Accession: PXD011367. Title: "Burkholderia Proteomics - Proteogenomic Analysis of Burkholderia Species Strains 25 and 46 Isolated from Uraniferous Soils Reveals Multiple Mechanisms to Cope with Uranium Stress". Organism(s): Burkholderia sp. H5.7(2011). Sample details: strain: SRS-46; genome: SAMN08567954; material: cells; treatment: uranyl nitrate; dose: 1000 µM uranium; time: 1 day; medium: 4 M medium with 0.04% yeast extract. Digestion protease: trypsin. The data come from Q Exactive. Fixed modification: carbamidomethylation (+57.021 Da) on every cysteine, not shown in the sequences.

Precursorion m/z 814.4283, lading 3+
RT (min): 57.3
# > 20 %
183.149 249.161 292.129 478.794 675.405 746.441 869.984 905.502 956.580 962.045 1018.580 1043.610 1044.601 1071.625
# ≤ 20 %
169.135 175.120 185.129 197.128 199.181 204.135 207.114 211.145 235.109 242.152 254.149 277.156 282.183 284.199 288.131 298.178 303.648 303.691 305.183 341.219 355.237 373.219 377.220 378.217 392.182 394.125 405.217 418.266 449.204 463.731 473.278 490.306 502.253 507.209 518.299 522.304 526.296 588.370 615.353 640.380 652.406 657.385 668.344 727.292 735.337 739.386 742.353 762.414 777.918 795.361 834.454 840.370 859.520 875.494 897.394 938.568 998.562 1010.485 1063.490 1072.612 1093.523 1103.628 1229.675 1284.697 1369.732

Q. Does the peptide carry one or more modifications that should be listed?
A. No reportable modification.

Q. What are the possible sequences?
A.
  LYDDYGLGLTTWSPLASGLLTGK (prob. 99%)

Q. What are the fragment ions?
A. 183.149 internal PL-CO; 185.129 internal LA; 204.135 y2; 211.145 internal PL; 249.161 a2; 277.156 b2; 282.183 internal PLA; 284.199 internal LGL; 298.178 internal SPL; 305.183 y3; 341.219 internal GLGL; 392.182 b3; 394.125 internal YDD; 418.266 y4; 449.204 internal DYGL; 478.794 y10(2+); 507.209 b4; 522.304 y11(2+); 588.370 y6; 615.353 y12(2+); 657.385 y7-H2O; 675.405 y7; 727.292 b6; 746.441 y8; 840.370 b7; 859.520 y9; 897.394 b8; 938.568 y10-H2O; 956.580 y10; 1010.485 b9; 1043.610 y11; 1093.523 b10-H2O; 1229.675 y12

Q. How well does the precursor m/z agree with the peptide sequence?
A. Compared with the calculated m/z (814.4248), the error amounts to +4.3 ppm.